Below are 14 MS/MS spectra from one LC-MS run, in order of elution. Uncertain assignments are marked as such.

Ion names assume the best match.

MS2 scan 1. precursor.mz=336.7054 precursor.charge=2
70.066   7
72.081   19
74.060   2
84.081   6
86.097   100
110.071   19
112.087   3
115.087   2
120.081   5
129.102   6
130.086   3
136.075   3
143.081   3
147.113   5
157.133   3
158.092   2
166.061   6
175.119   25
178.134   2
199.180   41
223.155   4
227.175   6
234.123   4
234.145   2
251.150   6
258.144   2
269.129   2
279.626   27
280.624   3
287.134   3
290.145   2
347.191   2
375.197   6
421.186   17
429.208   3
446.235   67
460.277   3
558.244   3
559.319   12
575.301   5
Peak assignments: none
Sequence: not identified
Precursor neutral mass: 671.396 Da

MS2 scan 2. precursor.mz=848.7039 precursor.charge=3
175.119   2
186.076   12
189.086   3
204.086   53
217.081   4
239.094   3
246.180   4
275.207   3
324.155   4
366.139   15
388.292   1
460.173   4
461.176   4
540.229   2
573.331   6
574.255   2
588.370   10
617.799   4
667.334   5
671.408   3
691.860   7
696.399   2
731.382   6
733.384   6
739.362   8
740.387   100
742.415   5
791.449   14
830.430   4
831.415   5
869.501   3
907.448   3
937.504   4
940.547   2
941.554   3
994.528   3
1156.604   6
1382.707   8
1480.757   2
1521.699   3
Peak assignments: none
Sequence: unidentified
Precursor neutral mass: 2543.090 Da

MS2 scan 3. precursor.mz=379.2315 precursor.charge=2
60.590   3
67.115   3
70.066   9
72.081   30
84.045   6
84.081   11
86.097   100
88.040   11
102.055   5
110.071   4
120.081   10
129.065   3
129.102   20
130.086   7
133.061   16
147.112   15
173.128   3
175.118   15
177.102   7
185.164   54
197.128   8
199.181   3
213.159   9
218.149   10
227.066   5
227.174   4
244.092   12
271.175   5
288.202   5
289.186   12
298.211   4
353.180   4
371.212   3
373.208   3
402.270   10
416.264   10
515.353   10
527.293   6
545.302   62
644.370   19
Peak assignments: none
Sequence: unknown
Precursor neutral mass: 756.448 Da

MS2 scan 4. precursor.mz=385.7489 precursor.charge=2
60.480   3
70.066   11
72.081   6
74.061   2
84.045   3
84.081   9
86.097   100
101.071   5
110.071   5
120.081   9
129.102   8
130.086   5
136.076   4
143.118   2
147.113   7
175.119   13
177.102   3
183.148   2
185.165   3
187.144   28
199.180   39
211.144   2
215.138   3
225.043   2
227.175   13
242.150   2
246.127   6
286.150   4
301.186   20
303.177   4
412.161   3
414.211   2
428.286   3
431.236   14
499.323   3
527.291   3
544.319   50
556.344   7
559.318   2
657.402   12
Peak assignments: y1 at 175.119; y4 at 431.236; y5 at 544.319; y6 at 657.402; b2 at 227.175; y4-NH3 at 414.211; y5-NH3 at 527.291; a2 at 199.180; imm L/I at 86.097
Sequence: LILAANR
Chance of being right: 75%
Precursor neutral mass: 769.483 Da

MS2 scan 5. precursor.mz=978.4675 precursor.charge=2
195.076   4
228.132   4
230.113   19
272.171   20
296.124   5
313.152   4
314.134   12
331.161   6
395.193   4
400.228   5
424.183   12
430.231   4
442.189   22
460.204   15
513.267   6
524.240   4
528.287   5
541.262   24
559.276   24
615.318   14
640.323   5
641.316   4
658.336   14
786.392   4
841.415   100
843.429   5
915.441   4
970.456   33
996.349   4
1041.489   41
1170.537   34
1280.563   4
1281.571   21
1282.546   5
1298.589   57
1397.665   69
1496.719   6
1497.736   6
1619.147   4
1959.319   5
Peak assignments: none
Sequence: none found
Precursor neutral mass: 1954.920 Da

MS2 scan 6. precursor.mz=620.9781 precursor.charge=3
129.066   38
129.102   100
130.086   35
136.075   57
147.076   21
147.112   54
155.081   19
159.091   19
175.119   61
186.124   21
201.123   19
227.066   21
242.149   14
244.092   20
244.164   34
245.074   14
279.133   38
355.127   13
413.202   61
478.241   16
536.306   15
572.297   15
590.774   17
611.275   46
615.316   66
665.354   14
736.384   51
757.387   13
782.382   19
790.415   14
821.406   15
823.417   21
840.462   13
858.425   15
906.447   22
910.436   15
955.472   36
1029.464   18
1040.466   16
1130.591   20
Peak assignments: y1 at 175.119; y6 at 615.316; y8 at 858.425; y9 at 955.472; y9^2 at 478.241; b2 at 129.066; b10 at 906.447; imm W at 159.091
Sequence: GAVEAAHQAAPGWGAQSPR
Chance of being right: 65%
Precursor neutral mass: 1859.912 Da
Further peaks fit a co-eluting peptide: EDSSSAEFLEK, 2+, precursor 621.28. Ions: y1 at 147.112; y4 at 536.306; y5 at 665.354; y6 at 736.384; y7 at 823.417

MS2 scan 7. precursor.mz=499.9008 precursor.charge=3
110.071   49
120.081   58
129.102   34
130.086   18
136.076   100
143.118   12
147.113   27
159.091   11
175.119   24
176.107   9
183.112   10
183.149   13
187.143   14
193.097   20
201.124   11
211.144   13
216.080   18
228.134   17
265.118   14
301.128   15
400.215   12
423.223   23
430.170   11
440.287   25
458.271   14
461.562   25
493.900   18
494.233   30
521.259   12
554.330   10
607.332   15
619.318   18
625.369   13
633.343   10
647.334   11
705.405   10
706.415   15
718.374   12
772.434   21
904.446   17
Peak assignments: none
Sequence: unidentified
Precursor neutral mass: 1496.681 Da

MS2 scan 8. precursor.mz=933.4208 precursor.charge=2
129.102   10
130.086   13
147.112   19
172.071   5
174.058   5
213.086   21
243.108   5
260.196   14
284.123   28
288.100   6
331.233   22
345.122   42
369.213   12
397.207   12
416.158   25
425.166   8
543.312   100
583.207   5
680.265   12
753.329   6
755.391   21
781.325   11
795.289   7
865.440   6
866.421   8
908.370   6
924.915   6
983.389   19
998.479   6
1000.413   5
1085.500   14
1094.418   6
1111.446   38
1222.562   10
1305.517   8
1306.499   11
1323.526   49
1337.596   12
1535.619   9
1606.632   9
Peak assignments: none
Sequence: unassigned
Precursor neutral mass: 1864.827 Da

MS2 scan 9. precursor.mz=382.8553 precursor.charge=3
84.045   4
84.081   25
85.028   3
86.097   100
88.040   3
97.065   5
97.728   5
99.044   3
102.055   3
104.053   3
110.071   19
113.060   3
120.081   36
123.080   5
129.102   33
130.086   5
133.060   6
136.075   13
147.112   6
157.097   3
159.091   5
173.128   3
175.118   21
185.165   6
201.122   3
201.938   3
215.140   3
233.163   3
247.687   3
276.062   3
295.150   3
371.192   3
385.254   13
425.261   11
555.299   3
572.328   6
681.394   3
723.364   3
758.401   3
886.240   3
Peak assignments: none
Sequence: no reliable match
Precursor neutral mass: 1145.544 Da

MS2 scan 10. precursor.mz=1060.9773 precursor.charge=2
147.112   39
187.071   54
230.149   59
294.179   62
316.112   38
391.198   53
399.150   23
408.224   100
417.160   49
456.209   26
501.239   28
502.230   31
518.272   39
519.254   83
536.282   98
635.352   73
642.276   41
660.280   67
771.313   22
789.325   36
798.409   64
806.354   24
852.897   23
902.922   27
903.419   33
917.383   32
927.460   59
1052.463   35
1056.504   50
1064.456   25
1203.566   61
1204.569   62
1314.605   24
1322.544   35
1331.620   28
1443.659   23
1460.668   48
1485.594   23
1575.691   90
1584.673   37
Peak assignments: none
Sequence: none found
Precursor neutral mass: 2119.940 Da

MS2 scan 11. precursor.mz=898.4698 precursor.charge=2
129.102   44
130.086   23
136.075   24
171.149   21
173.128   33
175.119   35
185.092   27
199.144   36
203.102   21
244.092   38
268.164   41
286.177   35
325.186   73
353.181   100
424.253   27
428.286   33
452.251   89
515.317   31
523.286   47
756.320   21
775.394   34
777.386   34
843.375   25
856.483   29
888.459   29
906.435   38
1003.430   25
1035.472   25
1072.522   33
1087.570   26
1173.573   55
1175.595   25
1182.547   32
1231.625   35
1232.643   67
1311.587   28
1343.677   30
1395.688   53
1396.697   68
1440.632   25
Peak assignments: none
Sequence: unidentified
Precursor neutral mass: 1794.925 Da

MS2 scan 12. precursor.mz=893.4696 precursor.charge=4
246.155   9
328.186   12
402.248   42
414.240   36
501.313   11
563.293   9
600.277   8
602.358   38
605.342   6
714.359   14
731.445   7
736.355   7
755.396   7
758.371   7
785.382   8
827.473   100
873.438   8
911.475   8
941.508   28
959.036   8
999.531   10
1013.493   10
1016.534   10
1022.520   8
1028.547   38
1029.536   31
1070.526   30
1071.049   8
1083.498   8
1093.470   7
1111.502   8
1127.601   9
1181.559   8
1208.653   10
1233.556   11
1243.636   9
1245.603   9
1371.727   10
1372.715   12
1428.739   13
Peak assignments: none
Sequence: no peptide assigned
Precursor neutral mass: 3569.849 Da

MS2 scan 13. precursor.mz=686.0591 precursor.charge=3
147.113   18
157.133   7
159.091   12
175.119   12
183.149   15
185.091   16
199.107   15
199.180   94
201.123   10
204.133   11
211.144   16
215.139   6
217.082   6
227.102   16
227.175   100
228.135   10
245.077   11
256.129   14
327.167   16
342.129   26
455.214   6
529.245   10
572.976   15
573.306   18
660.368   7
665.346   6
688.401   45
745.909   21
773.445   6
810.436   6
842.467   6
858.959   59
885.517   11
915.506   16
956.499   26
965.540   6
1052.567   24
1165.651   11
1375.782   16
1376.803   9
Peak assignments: none
Sequence: unassigned
Precursor neutral mass: 2055.155 Da

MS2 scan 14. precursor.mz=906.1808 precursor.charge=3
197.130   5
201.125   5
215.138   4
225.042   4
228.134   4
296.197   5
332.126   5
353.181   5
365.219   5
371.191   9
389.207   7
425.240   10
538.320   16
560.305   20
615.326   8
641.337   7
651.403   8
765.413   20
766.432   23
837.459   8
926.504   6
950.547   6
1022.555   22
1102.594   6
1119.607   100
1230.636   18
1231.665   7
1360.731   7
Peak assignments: none
Sequence: none found
Precursor neutral mass: 2715.521 Da

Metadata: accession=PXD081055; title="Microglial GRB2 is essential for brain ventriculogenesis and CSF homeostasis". In terms of species, the sample is from Mus musculus. The proteins underwent trypsin digestion. Which instrument and fragmentation? Q Exactive Plus and HCD.